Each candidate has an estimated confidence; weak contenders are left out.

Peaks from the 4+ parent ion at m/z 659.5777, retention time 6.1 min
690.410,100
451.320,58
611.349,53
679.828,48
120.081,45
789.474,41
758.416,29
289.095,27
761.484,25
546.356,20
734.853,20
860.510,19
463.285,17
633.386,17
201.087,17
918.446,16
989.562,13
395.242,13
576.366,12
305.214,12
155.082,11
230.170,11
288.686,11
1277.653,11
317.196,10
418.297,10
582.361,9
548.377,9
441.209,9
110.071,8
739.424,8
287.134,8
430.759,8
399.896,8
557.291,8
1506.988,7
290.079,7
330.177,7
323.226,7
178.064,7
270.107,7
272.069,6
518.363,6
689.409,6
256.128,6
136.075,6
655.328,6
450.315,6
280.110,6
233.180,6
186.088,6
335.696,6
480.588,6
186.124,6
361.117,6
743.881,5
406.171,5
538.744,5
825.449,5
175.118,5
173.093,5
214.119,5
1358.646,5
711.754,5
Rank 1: (tmtpro)-GTLGGVAEC(cam)QPGTGQC(cam)FC(cam)K(tmtpro) (0.99)
Modifications: a TMTpro tag on the N-terminus, carbamidomethylation on C9, carbamidomethylation on C16, carbamidomethylation on C18 and a TMTpro tag on K19; Molecular formula: C98[13C]14H181N27[15N]4O35S3; Theoretical neutral mass: 2634.2850 Da; Mass error: -1.2 ppm; Matched intensity: 73%; Backbone bonds with an ion: 12 of 18; From protein: Laminin subunit alpha-5 (LAMA5, O15230); Residues: 782-800; Species: Homo sapiens; Neutral mass: 2634.282 Da
Interpreted peaks:
690.410	b5
451.320	y1
611.349	y2
679.828	y9^2+
120.081	imm. F
789.474	b6
758.416	y3
289.095	int. C(cam)Q
761.484	a6
734.853	y10-H2O^2+
860.510	b7
463.285	b2
633.386	b4
201.087	int. AE
918.446	y4
989.562	b8
576.366	b3
305.214	intact tag
155.082	int. PG
1277.653	b10
548.377	a3
441.209	int. PGTGQ
287.134	int. TGQ
290.079	int. EC(cam)
272.069	int. EC(cam)-H2O
256.128	int. PGT
655.328	parent-NH3^4+
186.088	int. GQ
361.117	int. AEC(cam)
173.093	int. AE-CO
214.119	int. GGV
1358.646	y9

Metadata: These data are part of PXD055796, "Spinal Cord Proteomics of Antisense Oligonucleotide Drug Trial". Sample origin: Homo sapiens. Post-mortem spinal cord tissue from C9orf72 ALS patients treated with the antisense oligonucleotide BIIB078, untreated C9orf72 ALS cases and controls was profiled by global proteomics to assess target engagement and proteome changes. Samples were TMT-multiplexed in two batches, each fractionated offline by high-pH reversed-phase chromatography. Sample details: run type: fraction series; material: spinal cord tissue; extract: high-pH reversed-phase peptide fraction; fraction: 87. Protein digestion was performed with trypsin. The measurements used Orbitrap Astral as the mass spectrometer and HCD for fragmentation.